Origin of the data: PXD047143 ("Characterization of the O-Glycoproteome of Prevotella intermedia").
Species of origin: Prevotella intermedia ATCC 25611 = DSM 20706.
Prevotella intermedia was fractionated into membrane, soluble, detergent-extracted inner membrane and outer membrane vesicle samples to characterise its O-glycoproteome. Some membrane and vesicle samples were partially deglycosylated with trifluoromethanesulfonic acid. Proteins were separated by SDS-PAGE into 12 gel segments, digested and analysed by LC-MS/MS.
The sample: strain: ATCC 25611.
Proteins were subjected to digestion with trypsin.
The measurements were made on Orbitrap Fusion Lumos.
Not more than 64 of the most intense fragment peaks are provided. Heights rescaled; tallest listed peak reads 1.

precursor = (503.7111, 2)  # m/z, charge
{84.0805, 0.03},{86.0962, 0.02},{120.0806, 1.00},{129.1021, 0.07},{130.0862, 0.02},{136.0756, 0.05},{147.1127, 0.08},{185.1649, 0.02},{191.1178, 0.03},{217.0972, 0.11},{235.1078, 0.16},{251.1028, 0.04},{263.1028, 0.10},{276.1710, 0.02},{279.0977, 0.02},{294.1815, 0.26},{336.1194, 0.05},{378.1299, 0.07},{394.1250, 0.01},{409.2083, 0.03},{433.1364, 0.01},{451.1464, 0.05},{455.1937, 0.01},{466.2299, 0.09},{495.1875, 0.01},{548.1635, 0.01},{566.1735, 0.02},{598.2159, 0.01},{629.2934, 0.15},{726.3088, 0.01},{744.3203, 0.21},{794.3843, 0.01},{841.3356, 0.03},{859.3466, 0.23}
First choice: FDDYGDFK [99%]
PTMs: none
Elemental formula: C47H59N9O16
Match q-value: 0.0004
Precursor neutral mass: 1005.408 Da
Order not fixed by the main ion series: none
Fragment matches: 120.0806 -> immonium F, 294.1815 -> y2, 859.3466 -> y7, 744.3203 -> y6, 235.1078 -> a2, 629.2934 -> y5, 263.1028 -> b2, 466.2299 -> y4, 147.1127 -> y1, 129.1021 -> y1-H2O, 378.1299 -> b3, 336.1194 -> internal DYG, 136.0756 -> immonium Y, 451.1464 -> internal DDYG, 251.1028 -> internal DY-CO, 409.2083 -> y3, 841.3356 -> y7-H2O, 84.0805 -> immonium K-NH3, 130.0862 -> y1-NH3, 279.0977 -> internal DY, 276.1710 -> y2-H2O, 726.3088 -> y6-H2O, 598.2159 -> b5, 394.1250 -> internal DDY